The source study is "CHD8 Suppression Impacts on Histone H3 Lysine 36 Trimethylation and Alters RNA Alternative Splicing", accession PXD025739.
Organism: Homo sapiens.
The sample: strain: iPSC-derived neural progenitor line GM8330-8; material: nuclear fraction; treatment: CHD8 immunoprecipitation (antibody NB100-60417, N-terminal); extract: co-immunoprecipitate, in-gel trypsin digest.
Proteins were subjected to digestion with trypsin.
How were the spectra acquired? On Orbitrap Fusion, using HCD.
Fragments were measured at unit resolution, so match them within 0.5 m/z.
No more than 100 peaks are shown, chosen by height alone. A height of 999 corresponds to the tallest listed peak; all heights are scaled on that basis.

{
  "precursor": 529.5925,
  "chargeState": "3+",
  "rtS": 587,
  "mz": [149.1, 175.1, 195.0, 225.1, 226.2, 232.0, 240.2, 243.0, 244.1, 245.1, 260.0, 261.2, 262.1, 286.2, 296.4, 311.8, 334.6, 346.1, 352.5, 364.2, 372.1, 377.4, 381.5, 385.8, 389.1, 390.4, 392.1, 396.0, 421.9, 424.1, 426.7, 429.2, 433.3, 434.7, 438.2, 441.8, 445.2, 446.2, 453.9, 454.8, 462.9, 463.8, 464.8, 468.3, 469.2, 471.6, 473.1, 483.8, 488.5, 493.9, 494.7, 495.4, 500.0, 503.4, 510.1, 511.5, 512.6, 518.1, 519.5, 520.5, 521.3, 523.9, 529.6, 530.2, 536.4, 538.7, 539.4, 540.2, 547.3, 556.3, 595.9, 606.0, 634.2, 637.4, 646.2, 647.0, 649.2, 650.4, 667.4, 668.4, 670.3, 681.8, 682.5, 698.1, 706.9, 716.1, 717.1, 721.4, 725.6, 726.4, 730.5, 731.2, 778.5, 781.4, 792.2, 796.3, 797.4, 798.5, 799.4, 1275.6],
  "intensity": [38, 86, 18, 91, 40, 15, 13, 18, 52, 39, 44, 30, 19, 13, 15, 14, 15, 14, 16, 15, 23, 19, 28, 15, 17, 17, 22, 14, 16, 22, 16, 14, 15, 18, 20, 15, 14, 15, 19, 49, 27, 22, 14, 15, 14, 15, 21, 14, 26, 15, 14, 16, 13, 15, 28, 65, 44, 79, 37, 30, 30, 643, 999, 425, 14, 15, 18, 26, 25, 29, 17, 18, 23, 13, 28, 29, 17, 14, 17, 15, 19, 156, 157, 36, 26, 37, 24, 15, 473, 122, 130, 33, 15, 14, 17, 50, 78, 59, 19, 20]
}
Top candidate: HSATGRGQASSAVSDR (99%)
PTMs: none
Monoisotopic mass: 1585.7557 Da
Precursor mass error: -0.0 ppm
Bond coverage: 6 of 15
Organism: Homo sapiens
Annotated peaks: 523.9 -> parent-H2O 3+ | 725.6 -> y15 2+ | 681.8 -> y14 2+ | 225.1 -> b2 | 175.1 -> y1 | 634.2 -> y6 | 667.4 -> b7 | 721.4 -> y7